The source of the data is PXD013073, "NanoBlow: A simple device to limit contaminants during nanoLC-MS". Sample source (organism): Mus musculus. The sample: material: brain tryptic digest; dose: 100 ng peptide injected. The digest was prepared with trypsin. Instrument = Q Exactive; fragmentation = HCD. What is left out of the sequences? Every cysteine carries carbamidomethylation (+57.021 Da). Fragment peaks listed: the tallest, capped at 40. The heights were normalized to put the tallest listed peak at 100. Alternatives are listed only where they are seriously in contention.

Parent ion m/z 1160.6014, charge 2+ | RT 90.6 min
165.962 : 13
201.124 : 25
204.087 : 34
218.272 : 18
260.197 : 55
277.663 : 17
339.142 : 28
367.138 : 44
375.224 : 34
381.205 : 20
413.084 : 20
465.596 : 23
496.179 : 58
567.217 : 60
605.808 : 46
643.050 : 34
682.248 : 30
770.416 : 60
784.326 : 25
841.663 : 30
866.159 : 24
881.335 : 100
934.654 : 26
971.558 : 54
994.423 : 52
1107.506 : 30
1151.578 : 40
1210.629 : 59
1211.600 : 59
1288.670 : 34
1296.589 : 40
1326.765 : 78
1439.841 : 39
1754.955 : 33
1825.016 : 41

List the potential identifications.
- N[Deamidated]GGHEADAQILELNQQLLDLK (95%)

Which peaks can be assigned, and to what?
* 260.197 = y2
* 339.142 = a4
* 367.138 = b4
* 375.224 = y3
* 496.179 = b5
* 567.217 = b6
* 682.248 = b7
* 881.335 = b9
* 971.558 = y8
* 994.423 = b10
* 1107.506 = b11
* 1151.578 = precursor-H2O²⁺
* 1326.765 = y11
* 1439.841 = y12
* 1825.016 = y16

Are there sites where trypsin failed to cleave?
No missed sites.

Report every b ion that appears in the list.
b4, b5, b6, b7, b9, b10 and b11.